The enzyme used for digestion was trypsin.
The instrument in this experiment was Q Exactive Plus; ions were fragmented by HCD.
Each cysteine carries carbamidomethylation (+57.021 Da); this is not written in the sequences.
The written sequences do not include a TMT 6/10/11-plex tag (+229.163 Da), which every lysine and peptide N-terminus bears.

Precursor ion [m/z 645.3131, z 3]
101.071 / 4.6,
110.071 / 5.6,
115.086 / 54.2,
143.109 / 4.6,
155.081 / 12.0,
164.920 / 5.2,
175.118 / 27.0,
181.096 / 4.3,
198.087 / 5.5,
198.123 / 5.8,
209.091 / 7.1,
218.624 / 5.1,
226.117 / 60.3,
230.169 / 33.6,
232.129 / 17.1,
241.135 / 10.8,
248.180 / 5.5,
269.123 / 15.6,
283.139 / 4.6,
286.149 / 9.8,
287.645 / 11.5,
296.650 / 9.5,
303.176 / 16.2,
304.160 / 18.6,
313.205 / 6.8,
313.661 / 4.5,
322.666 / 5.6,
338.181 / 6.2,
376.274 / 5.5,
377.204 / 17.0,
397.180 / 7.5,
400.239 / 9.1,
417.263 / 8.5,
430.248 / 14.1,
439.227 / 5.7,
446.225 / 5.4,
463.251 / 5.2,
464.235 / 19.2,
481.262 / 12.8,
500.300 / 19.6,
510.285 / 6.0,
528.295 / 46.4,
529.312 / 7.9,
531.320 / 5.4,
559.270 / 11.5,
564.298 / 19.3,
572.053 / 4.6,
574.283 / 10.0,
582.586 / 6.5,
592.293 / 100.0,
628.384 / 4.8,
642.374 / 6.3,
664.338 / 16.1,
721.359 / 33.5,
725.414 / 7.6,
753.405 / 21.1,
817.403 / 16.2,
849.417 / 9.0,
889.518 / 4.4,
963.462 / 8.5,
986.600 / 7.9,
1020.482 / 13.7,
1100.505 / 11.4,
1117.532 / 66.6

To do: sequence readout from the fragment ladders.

Precursor at m/z 645.3131 and 3+, hence neutral mass 1932.917 Da.

From the C-terminus, the y series, with water plus one proton (19.018) as its origin:
y1 175.118: +156.100 = R
y2 338.181: +163.063 = Y
y3 439.227: +101.046 = T
y5 664.338: +225.111 = perhaps P + Q (order unknown)
y6 721.359: +57.021 = G
y7 849.417: +128.058 = Q
y8 963.462: +114.045 = N
y9 1020.482: +57.020 = G
y10 1117.532: +97.050 = P
From the last y ion to the intact peptide (MH+): 816.39 = a gap of unknown composition

b series, read from the N-terminus, starting from a proton (1.007):
b1 377.204: +376.197 = M(+15.99) with the terminal +229.16
b2 464.235: +87.031 = S
b3 592.293: +128.058 = Q
b5 817.403: +225.110 = perhaps P + Q (order unknown)

Partial sequence: M[Oxidation]SQ(225.110 Da)PGNQG(225.111 Da)TYR.

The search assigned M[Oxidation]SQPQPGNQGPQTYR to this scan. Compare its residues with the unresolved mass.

225.110: PQ, 225.111 by calculation
225.111: PQ, 225.111 by calculation
Calculated mass 1932.931 Da; observed 1932.917 Da.

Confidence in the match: 99%
Identified fragments:
m/z 175.118: y1 +R
m/z 338.181: y2 +Y
m/z 439.227: y3 +T
m/z 664.338: y5 +PQ
m/z 721.359: y6 +G
m/z 849.417: y7 +Q
m/z 963.462: y8 +N
m/z 1020.482: y9 +G
m/z 1117.532: y10 +P
m/z 559.270: y10^2
m/z 377.204: b1 +M[Oxidation]
m/z 464.235: b2 +S
m/z 592.293: b3 +Q
m/z 817.403: b5 +PQ
m/z 1100.505: y10-NH3
m/z 400.239: b2-CH4SO
m/z 446.225: b2-H2O
m/z 528.295: b3-CH4SO
m/z 574.283: b3-H2O
m/z 753.405: b5-CH4SO
m/z 564.298: a3
m/z 155.081: int(PG)
m/z 198.123: int(QP-CO)
m/z 226.117: int(QP)
m/z 269.123: int(PGN)
m/z 283.139: int(QPG)
m/z 397.180: int(QPGN)
m/z 101.071: immonium Q
m/z 230.169: intact tag